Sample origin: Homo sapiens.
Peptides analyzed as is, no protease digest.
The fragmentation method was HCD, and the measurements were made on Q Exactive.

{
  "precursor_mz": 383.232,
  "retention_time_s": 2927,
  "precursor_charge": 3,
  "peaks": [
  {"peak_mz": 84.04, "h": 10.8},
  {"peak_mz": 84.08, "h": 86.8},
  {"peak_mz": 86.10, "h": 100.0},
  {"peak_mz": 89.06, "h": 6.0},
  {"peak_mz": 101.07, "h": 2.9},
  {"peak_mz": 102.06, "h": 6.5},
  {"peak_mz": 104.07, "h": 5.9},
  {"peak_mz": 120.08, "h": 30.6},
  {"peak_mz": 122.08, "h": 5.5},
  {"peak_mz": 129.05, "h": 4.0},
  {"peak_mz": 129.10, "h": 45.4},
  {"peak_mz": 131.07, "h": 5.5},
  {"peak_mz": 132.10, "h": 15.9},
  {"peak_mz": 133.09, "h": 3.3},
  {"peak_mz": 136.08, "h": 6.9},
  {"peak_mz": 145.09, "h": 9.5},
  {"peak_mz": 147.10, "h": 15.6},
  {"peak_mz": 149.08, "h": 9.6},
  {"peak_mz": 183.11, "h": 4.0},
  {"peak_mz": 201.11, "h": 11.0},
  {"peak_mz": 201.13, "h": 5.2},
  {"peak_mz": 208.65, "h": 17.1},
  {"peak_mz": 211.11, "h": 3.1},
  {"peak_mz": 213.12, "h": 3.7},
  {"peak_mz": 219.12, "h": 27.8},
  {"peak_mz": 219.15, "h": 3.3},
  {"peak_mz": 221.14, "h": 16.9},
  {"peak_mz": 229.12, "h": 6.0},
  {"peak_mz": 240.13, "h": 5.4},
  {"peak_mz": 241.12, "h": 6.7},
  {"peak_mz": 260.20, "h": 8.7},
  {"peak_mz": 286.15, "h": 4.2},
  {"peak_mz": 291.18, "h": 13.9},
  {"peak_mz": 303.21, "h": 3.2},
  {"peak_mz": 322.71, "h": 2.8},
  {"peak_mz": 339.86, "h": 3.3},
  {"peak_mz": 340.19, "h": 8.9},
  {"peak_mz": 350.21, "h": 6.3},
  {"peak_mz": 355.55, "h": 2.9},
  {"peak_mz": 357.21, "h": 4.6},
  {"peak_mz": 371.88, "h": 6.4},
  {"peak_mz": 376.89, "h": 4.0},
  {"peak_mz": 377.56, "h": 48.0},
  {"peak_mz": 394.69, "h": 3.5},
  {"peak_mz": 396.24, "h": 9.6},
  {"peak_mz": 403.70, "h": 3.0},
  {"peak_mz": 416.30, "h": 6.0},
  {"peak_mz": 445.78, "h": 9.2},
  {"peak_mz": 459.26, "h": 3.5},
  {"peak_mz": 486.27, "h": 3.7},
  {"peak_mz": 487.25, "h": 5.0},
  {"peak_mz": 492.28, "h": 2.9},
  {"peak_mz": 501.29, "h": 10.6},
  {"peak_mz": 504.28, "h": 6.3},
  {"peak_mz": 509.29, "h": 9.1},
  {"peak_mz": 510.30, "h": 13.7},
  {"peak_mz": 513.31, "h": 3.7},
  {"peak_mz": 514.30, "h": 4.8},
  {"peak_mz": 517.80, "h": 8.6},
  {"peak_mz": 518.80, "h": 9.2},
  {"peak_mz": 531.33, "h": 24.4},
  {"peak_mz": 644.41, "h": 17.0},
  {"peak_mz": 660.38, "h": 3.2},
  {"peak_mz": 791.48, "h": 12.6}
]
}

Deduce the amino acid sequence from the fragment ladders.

Precursor at m/z 383.232 and 3+, hence neutral mass 1146.674 Da.

Beginning at water plus a proton (19.018), read the y ions from the C-terminus:
y1 132.10: +113.08 = L/I
y2 260.20: +128.10 = K
y3 416.30: +156.10 = R
y4 531.33: +115.03 = D
y5 644.41: +113.08 = L/I
y6 791.48: +147.07 = F
What remains between the final y ion and the whole peptide (MH+)? 356.20 = residues left unassigned

With a proton (1.007) as the starting point, the b ladder from the N-terminus reads:
b 357.21: +356.20 = residues left unassigned
b 504.28: +147.07 = F

That gives [356.20 Da]FLDRKL; these steps do not settle the rest. Mass does not tell L from I, so L stands for either.

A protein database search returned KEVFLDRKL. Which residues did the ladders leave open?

Gap 356.20 -> KEV (356.206)
The whole peptide comes to 1146.676 Da, against 1146.674 measured.

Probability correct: 99%
Fragment ions: 84.04 -> immonium E-18 | 84.08 -> immonium K-17 | 86.10 -> immonium L/I | 102.06 -> immonium E | 120.08 -> immonium F | 132.10 -> y1 | 201.13 -> internal-EV-28 | 208.65 -> y3^2 | 211.11 -> internal-EV-18 | 229.12 -> internal-EV | 240.13 -> b2-18 | 241.12 -> b2-17 | 260.20 -> y2 | 322.71 -> y5^2 | 340.19 -> b3-17 | 357.21 -> b3 | 377.56 -> precursor-17^3 | 396.24 -> y6^2 | 416.30 -> y3 | 445.78 -> y7^2 | 486.27 -> b4-18 | 487.25 -> b4-17 | 501.29 -> y8-18^2 | 504.28 -> b4 | 510.30 -> y8^2 | 513.31 -> y4-18 | 514.30 -> y4-17 | 531.33 -> y4 | 644.41 -> y5 | 791.48 -> y6